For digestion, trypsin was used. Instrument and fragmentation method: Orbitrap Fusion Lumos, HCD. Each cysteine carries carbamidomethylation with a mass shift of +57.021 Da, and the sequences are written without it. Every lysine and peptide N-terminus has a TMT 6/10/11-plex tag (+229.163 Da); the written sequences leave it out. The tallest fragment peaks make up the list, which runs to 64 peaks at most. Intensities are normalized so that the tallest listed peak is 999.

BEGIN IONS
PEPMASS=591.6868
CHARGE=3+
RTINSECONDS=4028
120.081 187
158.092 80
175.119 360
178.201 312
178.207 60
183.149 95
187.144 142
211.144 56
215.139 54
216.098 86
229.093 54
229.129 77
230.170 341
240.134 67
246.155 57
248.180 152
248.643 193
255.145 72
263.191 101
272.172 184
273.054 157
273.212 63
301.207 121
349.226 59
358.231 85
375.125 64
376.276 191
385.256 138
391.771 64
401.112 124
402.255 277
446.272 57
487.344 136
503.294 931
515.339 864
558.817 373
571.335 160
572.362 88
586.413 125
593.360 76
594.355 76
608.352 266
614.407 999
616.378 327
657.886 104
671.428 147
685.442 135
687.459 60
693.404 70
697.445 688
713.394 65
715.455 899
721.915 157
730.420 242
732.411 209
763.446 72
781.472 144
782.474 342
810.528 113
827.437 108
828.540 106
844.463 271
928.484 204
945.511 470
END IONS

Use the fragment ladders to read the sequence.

For precursor m/z 591.6868 and charge 3+: neutral mass 1772.039 Da.

y ions, from the C-terminus, starting at water plus a proton (19.018):
y1 175.119: +156.101 = R
y2 246.155: +71.036 = A
y4 446.272: +200.117 = possibly L/I + S, or T + V
y5 503.294: +57.022 = G
y6 616.378: +113.084 = L/I
y7 730.420: +114.042 = N
y8 844.463: +114.043 = N
y9 945.511: +101.048 = T
Whole peptide (MH+) minus the last y ion: 827.53 = an open gap

For the b series, read from the N-terminus and start from a proton (1.007):
b1 301.207: +300.200 = A with the terminal +229.16
b2 402.255: +101.048 = T
b3 515.339: +113.084 = L/I
b4 614.407: +99.068 = V
b5 715.455: +101.048 = T
b6 828.540: +113.085 = L/I

These steps get as far as ATLVTLTNNLG[200.117]AR, leaving the gaps open. Mass does not tell L from I, so L stands for either.

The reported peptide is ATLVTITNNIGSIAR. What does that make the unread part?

200.117 = SI (calculated 200.116)
Peptide mass: 1772.036 Da (calculated).

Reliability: high
Ions assigned: 175.119 [y1 +R], 246.155 [y2 +A], 446.272 [y4 +SI], 503.294 [y5 +G], 616.378 [y6 +I], 730.420 [y7 +N], 844.463 [y8 +N], 945.511 [y9 +T], 301.207 [b1 +A], 402.255 [b2 +T], 515.339 [b3 +L], 614.407 [b4 +V], 715.455 [b5 +T], 828.540 [b6 +I], 158.092 [y1-NH3], 229.129 [y2-NH3], 713.394 [y7-NH3], 827.437 [y8-NH3], 928.484 [y9-NH3], 697.445 [b5-H2O], 810.528 [b6-H2O], 273.212 [a1], 487.344 [a3], 586.413 [a4], 687.459 [a5], 187.144 [int TL-CO], 215.139 [int TL], 216.098 [int TN], 229.093 [int NN], 230.170 [tag ion]